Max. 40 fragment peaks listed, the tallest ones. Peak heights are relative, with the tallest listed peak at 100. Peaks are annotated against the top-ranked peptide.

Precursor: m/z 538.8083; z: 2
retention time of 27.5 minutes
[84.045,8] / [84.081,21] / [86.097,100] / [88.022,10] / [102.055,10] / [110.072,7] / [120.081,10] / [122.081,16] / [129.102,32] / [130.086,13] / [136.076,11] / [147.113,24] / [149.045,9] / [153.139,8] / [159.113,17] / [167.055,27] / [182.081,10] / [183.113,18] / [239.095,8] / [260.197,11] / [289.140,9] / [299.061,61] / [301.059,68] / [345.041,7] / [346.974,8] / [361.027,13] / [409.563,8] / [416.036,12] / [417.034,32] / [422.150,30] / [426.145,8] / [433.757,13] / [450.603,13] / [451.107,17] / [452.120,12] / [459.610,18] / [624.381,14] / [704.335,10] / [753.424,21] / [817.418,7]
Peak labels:
- 147.113: y1
- 260.197: y2
- 624.381: y5
- 753.424: y6
- 433.757: y7++
- 704.335: b6
- 817.418: b7
- 129.102: y1-H2O
- 130.086: y1-NH3
- 84.045: a1
- 183.113: a2
- 84.081: immonium K-NH3
- 86.097: immonium L/I
- 102.055: immonium E
- 110.072: immonium H
Putative peptide: [Gln->pyro-Glu]-QVIENHILK (0.99)
Chemical formula: C49H81N13O14
Mass error: -0.5 ppm
Share of listed intensity explained: 41%
Cleavages seen: 6 of 8
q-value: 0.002
Protein match: DNA-binding protein RFXANK (RFXANK, O14593)
Protein positions: 240-248
Species: Homo sapiens
Observed mass: 1075.602 Da
Residues the ladder does not order: Q1-V2, N5-H6

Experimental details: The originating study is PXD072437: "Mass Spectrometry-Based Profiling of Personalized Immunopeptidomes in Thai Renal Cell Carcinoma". The sample is from Homo sapiens. Conditions of this sample: material: kidney tumour tissue; clinical group: renal cell carcinoma; extract: HLA class I immunopeptides (W6/32 immunoprecipitation); fraction: 1. The experiment did not involve protease digestion of the sample. The spectra were recorded on Q Exactive HF.